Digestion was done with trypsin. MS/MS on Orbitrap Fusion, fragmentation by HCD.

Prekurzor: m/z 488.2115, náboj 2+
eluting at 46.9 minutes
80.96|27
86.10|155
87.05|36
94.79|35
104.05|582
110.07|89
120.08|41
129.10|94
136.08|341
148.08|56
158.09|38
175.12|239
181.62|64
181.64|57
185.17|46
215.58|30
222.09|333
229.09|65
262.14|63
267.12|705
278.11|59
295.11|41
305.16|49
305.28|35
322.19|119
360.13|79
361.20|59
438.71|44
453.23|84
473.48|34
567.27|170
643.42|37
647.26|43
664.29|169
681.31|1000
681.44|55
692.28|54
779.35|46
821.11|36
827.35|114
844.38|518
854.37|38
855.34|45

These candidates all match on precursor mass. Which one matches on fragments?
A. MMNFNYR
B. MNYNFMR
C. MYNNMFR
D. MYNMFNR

The peptide is MYNNMFR (C). b and y ions matched in the spectrum: 2 for A, 4 for B, 7 for C and 5 for D.

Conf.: almost certain
Peak identities:
- immonium N, 87.05
- immonium M, 104.05
- immonium F, 120.08
- immonium Y, 136.08
- y1-NH3+, 158.09
- y1+, 175.12
- NN internal, 229.09
- a2+, 267.12
- YN internal, 278.11
- b2+, 295.11
- y2-NH3+, 305.16
- y2+, 322.19
- NNM internal, 360.13
- y3+, 453.23
- y4+, 567.27
- y5-NH3+, 664.29
- y5+, 681.31
- y6-NH3+, 827.35
- y6+, 844.38